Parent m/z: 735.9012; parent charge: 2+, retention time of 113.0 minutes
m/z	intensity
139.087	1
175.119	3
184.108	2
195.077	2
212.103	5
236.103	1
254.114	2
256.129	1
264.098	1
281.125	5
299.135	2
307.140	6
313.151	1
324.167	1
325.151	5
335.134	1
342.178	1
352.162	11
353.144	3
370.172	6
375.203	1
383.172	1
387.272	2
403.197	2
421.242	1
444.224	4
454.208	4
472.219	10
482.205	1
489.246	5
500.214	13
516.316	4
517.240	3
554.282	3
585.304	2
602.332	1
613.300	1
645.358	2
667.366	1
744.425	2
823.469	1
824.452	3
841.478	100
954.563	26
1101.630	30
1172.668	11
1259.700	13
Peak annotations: 175.119 -> y1+, 184.108 -> a2+, 212.103 -> b2+, 256.129 -> internal PSA, 281.125 -> b3-H2O+, 299.135 -> b3+, 342.178 -> a4+, 352.162 -> b4-H2O+, 370.172 -> b4+, 387.272 -> y3+, 403.197 -> internal PSAF, 421.242 -> y7++, 489.246 -> a5+, 516.316 -> y4+, 517.240 -> b5+, 554.282 -> internal PVEEV, 645.358 -> y5+, 667.366 -> internal PVEEVL, 744.425 -> y6+, 823.469 -> y7-H2O+, 824.452 -> y7-NH3+, 841.478 -> y7+, 954.563 -> y8+, 1101.630 -> y9+, 1172.668 -> y10+, 1259.700 -> y11+
Peptide matches:
- [Carbamidomethyl]-GPSAFIPVEEVLR, possible
Measured neutral mass: 1469.788 Da

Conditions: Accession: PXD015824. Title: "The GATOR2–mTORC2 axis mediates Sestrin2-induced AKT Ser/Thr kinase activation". The biological material was derived from Homo sapiens. The sample: strain: HepG2; material: cell lysate; extract: anti-Flag pull-down; time: 24 h after adenovirus. Peptides were produced with trypsin as the protease. MS/MS on Orbitrap Fusion, fragmentation by HCD.